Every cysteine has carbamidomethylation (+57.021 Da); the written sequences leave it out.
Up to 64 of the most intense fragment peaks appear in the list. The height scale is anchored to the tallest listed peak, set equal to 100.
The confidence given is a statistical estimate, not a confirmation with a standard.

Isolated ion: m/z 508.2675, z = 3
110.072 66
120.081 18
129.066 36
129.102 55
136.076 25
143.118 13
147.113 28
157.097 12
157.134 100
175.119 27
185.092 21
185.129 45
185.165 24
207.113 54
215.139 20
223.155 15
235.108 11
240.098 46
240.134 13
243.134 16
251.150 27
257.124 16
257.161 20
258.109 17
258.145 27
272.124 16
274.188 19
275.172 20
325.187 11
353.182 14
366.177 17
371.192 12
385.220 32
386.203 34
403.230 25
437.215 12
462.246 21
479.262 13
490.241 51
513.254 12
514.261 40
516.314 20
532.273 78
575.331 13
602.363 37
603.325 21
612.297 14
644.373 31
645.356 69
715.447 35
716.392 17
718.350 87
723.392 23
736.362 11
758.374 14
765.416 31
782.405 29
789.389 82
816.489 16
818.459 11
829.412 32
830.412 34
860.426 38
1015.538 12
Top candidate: EQIHIDAALEQQK
Certainty: near certain, 99%
Mods: none
Calculated mass: 1521.7787 Da
Mass error: +1.3 ppm
Intensity explained: 64%
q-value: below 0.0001
Protein: MICOS complex subunit MIC60 (immt, A0A8C4DWH4)
Location: 438-450
Measured neutral mass: 1521.781 Da
Order not fixed by the main ion series: E1-Q2, I5-D6
Explained peaks:
147.113  y1
275.172  y2
403.230  y3
532.273  y4
645.356  y5
716.392  y6
1015.538  y9
258.109  b2
371.192  b3
736.362  b6
129.102  y1-H2O
257.161  y2-H2O
258.145  y2-NH3
385.220  y3-H2O
386.203  y3-NH3
514.261  y4-H2O
240.098  b2-H2O
353.182  b3-H2O
490.241  b4-H2O
603.325  b5-H2O
718.350  b6-H2O
789.389  b7-H2O
860.426  b8-H2O
157.134  internal-AL-CO
185.129  internal-AL
215.139  internal-LE-CO
223.155  internal-IH-CO
243.134  internal-LE
251.150  internal-IH
257.124  internal-QQ
366.177  internal-HID
437.215  internal-HIDA
479.262  internal-IHID
110.072  Imm-H

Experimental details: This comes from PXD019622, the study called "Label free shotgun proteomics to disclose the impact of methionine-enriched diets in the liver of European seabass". This sample is of Dicentrarchus labrax origin. Experimental condition: material: liver; time: 85 days of feeding. Digestion protease: trypsin. Instrument for these spectra: Q Exactive.